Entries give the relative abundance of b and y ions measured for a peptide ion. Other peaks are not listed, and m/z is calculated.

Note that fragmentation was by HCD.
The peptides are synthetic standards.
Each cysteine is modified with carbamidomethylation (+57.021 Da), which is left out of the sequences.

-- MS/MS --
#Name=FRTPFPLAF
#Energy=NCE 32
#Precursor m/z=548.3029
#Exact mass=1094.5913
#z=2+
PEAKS
1) (166.086 58) [y1]
2) (237.123 35) [y2]
3) (304.177 3) [b2]
4) (325.176 5) [b5^2]
5) (373.703 41) [b6^2]
6) (405.224 3) [b3]
7) (430.245 7) [b7^2]
8) (447.260 9) [y4]
9) (465.763 4) [b8^2]
10) (502.277 3) [b4]
11) (649.346 100) [b5]
12) (746.398 3) [b6]
13) (859.482 51) [b7]
14) (930.520 24) [b8]

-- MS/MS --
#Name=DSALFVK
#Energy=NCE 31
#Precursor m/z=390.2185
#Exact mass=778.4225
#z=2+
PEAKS
1) (147.113 84) [y1]
2) (203.066 31) [b2]
3) (246.181 96) [y2]
4) (253.670 4) [y4^2]
5) (274.103 14) [b3]
6) (289.189 1) [y5^2]
7) (332.705 1) [y6^2]
8) (387.187 3) [b4]
9) (393.250 80) [y3]
10) (506.334 100) [y4]
11) (534.256 1) [b5]
12) (577.371 66) [y5]
13) (664.403 14) [y6]

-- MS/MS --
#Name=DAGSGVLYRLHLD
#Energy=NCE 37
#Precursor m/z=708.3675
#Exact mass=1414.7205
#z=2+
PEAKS
1) (187.071 100) [b2]
2) (244.093 30) [b3]
3) (247.129 8) [y2]
4) (331.125 4) [b4]
5) (384.188 15) [y3]
6) (388.146 12) [b5]
7) (460.235 3) [b9^2]
8) (487.215 7) [b6]
9) (497.272 3) [y4]
10) (585.307 3) [b11^2]
11) (586.825 2) [y10^2]
12) (600.299 4) [b7]
13) (653.373 11) [y5]
14) (816.436 28) [y6]
15) (919.463 11) [b9]
16) (929.520 48) [y7]
17) (1028.589 11) [y8]
18) (1032.547 11) [b10]
19) (1085.610 23) [y9]
20) (1169.606 5) [b11]
21) (1172.642 9) [y10]
22) (1229.664 13) [y11]

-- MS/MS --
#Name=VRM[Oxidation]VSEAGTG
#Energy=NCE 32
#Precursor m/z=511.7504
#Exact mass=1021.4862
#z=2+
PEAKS
1) (177.087 49) [y2]
2) (234.108 14) [y3]
3) (256.177 6) [b2]
4) (359.681 6) [b6^2]
5) (403.212 7) [b3]
6) (474.234 9) [b9^2]
7) (502.281 22) [b4]
8) (589.313 15) [b5]
9) (718.355 100) [b6]
10) (789.392 84) [b7]
11) (846.414 99) [b8]

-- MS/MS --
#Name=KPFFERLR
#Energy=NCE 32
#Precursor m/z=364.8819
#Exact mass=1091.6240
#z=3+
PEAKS
1) (175.119 16) [y1]
2) (222.656 5) [y3^2]
3) (288.203 5) [y2]
4) (360.711 9) [y5^2]
5) (434.245 28) [y6^2]
6) (444.304 4) [y3]
7) (482.772 100) [y7^2]
8) (573.347 2) [y4]
9) (720.415 8) [y5]
10) (867.484 6) [y6]

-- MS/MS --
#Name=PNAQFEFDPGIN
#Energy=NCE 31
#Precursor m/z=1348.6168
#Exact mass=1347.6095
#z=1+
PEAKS
1) (212.103 49) [b2]
2) (283.140 65) [b3]
3) (400.219 62) [y4]
4) (411.199 100) [b4]
5) (558.267 43) [b5]
6) (687.310 31) [b6]
7) (949.405 47) [b8]

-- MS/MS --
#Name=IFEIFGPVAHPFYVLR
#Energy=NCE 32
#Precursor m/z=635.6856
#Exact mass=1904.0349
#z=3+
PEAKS
1) (175.119 10) [y1]
2) (261.160 59) [b2]
3) (288.203 4) [y2]
4) (387.271 5) [y3]
5) (390.202 41) [b3]
6) (466.261 8) [y7^2]
7) (501.780 5) [y8^2]
8) (550.335 5) [y4]
9) (599.840 41) [y10^2]
10) (628.351 60) [y11^2]
11) (697.403 6) [y5]
12) (701.885 73) [y12^2]
13) (758.427 23) [y13^2]
14) (794.456 100) [y6]
15) (822.948 23) [y14^2]
16) (896.483 5) [y15^2]
17) (931.515 47) [y7]
18) (1002.552 24) [y8]
19) (1101.620 8) [y9]
20) (1198.673 13) [y10]
21) (1255.695 14) [y11]
22) (1402.763 6) [y12]